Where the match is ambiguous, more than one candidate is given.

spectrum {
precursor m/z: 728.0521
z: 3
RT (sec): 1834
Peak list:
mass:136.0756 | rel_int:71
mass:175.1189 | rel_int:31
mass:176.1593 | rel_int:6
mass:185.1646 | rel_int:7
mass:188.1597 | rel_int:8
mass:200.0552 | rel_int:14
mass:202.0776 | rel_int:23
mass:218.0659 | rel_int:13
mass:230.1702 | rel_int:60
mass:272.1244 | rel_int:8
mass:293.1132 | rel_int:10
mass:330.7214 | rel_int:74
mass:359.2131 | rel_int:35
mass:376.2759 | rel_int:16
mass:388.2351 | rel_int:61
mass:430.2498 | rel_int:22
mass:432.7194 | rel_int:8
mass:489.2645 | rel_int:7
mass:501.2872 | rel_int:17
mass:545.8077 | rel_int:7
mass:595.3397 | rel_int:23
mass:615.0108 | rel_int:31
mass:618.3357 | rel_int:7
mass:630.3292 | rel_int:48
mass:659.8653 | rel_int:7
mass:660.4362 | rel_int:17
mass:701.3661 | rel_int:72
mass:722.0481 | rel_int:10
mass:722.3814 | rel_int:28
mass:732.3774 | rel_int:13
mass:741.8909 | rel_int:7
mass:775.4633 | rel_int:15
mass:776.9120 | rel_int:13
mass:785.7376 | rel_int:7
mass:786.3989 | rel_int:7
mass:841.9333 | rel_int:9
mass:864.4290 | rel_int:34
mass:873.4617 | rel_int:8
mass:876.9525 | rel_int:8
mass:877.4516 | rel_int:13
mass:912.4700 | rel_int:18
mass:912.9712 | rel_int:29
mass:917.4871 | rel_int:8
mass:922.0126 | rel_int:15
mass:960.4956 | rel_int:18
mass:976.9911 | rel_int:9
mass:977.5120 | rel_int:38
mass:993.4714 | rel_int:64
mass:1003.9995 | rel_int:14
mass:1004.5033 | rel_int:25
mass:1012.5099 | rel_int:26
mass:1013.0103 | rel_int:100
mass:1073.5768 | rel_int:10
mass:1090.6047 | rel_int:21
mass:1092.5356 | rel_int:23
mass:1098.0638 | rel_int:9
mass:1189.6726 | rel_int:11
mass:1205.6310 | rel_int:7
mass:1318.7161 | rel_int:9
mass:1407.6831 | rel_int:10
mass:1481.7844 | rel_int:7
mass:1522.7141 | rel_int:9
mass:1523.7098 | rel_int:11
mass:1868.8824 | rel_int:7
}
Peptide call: (tmt)-EAAEAYEVLSDDQK(tmt)R 0.99
Calculated mass: 2181.1319 Da
Share of listed intensity explained: 72%
Bond coverage: 12 of 14
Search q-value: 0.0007
Precursor neutral mass: 2181.134 Da
Order not fixed by the main ion series: S10-D11, Q13-K14
Peak labels: imm. Y at 136.0756; y1 at 175.1189; cleaved tag at 230.1702; internal AAE at 272.1244; internal YE at 293.1132; y3^2 at 330.7214; b1 at 359.2131; y4^2 at 388.2351; b2 at 430.2498; y6^2 at 489.2645; b3 at 501.2872; y7^2 at 545.8077; y8^2 at 595.3397; b4 at 630.3292; y9^2 at 659.8653; y3 at 660.4362; b5 at 701.3661; precursor-18^3 at 722.0481; precursor-17^3 at 722.3814; y4 at 775.4633; y11^2 at 776.9120; b6 at 864.4290; y5-17 at 873.4617; y13^2 at 876.9525; y13^2 13C at 877.4516; y14^2 at 912.4700; y14^2 13C at 912.9712; y6-17 at 960.4956; y6 at 977.5120; b7 at 993.4714; y7-17 at 1073.5768; y7 at 1090.6047; b8 at 1092.5356; y8 at 1189.6726; b9 at 1205.6310; y9 at 1318.7161; b11 at 1407.6831; y10 at 1481.7844; b12 at 1522.7141; b12 13C at 1523.7098

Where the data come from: Origin (species): Chryseobacterium sp. P567. Sample conditions: strain: WX1; material: cells; time: 24 h; medium: doxycycline degradation medium. The proteins underwent trypsin digestion. Recorded with HCD fragmentation (instrument: Orbitrap Exploris 480).